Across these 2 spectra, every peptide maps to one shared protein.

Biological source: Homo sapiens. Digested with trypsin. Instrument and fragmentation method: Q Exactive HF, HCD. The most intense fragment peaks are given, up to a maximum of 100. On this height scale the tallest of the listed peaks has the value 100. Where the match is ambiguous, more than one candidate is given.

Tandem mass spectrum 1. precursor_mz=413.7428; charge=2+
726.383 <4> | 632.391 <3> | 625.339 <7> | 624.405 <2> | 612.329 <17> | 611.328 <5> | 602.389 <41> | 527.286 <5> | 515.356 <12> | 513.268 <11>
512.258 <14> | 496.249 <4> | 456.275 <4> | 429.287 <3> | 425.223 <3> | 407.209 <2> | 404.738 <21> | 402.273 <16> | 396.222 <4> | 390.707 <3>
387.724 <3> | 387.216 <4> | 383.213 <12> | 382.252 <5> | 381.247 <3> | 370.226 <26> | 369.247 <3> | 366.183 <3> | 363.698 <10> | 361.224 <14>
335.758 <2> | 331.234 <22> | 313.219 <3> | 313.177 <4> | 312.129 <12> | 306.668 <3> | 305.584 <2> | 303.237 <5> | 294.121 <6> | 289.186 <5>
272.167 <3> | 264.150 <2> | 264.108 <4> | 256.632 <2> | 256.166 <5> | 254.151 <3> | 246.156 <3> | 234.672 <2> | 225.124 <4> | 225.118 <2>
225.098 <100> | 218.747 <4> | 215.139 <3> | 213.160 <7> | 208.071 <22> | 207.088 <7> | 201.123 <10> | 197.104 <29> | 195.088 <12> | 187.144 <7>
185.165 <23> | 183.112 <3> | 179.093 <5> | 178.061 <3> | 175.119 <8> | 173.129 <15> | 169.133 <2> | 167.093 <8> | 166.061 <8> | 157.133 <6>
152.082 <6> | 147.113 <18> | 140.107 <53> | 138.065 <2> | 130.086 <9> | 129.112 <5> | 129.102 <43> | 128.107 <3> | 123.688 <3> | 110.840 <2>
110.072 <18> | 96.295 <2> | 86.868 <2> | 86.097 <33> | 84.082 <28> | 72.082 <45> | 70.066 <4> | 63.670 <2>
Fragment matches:
* 147.113 = y1
* 331.234 = y2
* 402.273 = y3
* 515.356 = y4
* 602.389 = y5
* 370.226 = y6++
* 225.098 = b2
* 312.129 = b3
* 496.249 = b5
* 129.102 = y1-H2O
* 130.086 = y1-NH3
* 361.224 = y6-H2O++
* 207.088 = b2-H2O
* 294.121 = b3-H2O
* 407.209 = b4-H2O
* 197.104 = a2
* 404.738 = precursor-H2O++
* 173.129 = internal-SL-CO
* 183.112 = internal-SL-H2O
* 201.123 = internal-SL
* 256.166 = internal-AK[Propionyl]
* 84.082 = Imm-K-NH3
* 86.097 = Imm-L/I
* 110.072 = Imm-H
Best match: SHSLAK[Propionyl]K
Conf.: highly likely

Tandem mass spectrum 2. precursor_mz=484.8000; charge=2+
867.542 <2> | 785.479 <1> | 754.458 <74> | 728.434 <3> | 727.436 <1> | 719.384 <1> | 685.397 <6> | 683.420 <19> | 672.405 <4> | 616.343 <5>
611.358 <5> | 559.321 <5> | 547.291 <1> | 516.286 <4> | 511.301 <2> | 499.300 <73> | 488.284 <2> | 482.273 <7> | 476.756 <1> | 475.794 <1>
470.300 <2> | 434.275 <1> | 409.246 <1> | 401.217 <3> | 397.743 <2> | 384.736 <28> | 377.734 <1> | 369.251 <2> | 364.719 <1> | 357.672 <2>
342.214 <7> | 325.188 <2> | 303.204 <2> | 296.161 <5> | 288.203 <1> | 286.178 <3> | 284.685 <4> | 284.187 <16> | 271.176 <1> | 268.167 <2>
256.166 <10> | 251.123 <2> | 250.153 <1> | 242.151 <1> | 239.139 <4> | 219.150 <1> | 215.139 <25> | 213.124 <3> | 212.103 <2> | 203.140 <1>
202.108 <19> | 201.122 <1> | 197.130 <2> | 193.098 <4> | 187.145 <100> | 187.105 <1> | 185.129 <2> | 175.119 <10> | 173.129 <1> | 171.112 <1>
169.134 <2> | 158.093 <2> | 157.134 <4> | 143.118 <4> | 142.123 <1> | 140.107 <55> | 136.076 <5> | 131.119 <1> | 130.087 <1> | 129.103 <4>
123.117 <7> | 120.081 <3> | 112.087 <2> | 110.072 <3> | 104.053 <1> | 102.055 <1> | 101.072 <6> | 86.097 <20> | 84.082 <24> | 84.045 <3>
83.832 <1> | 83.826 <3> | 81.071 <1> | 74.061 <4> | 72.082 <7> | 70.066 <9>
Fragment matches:
* 175.119 = y1
* 288.203 = y2
* 499.300 = y4
* 250.153 = y4++
* 683.420 = y5
* 342.214 = y5++
* 754.458 = y6
* 377.734 = y6++
* 867.542 = y7
* 434.275 = y7++
* 215.139 = b2
* 286.178 = b3
* 470.300 = b4
* 397.743 = b7++
* 158.093 = y1-NH3
* 271.176 = y2-NH3
* 482.273 = y4-NH3
* 197.130 = b2-H2O
* 268.167 = b3-H2O
* 74.061 = a1
* 187.145 = a2
* 475.794 = precursor-H2O++
* 157.134 = internal-LA-CO
* 185.129 = internal-LA
* 212.103 = internal-PN
* 256.166 = internal-AK[Propionyl]
* 325.188 = internal-PNI
* 369.251 = internal-LAK[Propionyl]
* 70.066 = Imm-P
* 86.097 = Imm-L/I
* 112.087 = Imm-R-NH3
Best match: TLAK[Propionyl]PNIR
Conf.: highly likely

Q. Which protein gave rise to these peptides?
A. Trifunctional enzyme subunit beta, mitochondrial (HADHB, P55084).

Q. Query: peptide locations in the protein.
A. TLAKPNIR (45-52), SHSLAKK (248-254).

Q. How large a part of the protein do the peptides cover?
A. Coverage by residue: 15 of 474 (3%).